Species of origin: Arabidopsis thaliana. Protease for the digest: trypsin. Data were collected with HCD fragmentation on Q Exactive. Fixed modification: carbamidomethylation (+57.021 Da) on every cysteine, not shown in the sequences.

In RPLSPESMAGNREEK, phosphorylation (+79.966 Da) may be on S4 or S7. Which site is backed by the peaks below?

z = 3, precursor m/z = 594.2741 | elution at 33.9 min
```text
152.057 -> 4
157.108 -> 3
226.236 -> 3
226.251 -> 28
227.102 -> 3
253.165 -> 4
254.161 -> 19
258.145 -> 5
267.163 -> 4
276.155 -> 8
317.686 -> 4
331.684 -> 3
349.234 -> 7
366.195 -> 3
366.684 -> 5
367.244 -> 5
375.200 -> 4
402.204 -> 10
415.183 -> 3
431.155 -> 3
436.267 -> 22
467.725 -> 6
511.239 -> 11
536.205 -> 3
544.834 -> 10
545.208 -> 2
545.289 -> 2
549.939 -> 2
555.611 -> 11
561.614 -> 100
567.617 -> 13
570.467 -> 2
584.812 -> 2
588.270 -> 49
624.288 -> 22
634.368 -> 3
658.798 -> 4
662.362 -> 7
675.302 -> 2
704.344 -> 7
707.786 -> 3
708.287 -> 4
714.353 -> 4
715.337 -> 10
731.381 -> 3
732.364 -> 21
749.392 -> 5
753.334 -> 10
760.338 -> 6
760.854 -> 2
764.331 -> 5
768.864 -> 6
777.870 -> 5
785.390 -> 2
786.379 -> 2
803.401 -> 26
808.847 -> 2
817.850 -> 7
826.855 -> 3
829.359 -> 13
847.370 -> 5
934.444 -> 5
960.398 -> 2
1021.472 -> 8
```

It is S4, and not S7, that fits y9 2+ at 511.239, y11 2+ at 624.288 and y9 at 1021.472. The peptide is RPLS[+79.9663]PESMAGNREEK, with the modification on S4.

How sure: 99%
Fragment annotation:
* 276.155 = y2
* 732.364 = y6
* 366.684 = y6 2+
* 803.401 = y7
* 402.204 = y7 2+
* 934.444 = y8
* 467.725 = y8 2+
* 1021.472 = y9
* 511.239 = y9 2+
* 624.288 = y11 2+
* 707.786 = y12 2+
* 764.331 = y13 2+
* 254.161 = b2
* 367.244 = b3
* 760.338 = b6
* 847.370 = b7
* 753.334 = b13 2+
* 817.850 = b14 2+
* 258.145 = y2-H2O
* 714.353 = y6-H2O
* 715.337 = y6-NH3
* 785.390 = y7-H2O
* 786.379 = y7-NH3
* 658.798 = y12-H3PO4 2+
* 349.234 = b3-H2O
* 436.267 = b4-H3PO4
* 267.163 = b5-H3PO4 2+
* 662.362 = b6-H3PO4
* 331.684 = b6-H3PO4 2+
* 749.392 = b7-H3PO4
* 829.359 = b7-H2O
* 375.200 = b7-H3PO4 2+
* 415.183 = b7-H2O 2+
* 960.398 = b8-H2O
* 704.344 = b13-H3PO4 2+
* 768.864 = b14-H3PO4 2+
* 808.847 = b14-H2O 2+
* 561.614 = parent-H3PO4 3+
* 588.270 = parent-H2O 3+
* 227.102 = internal-PE
* 708.287 = y12 2+ M+1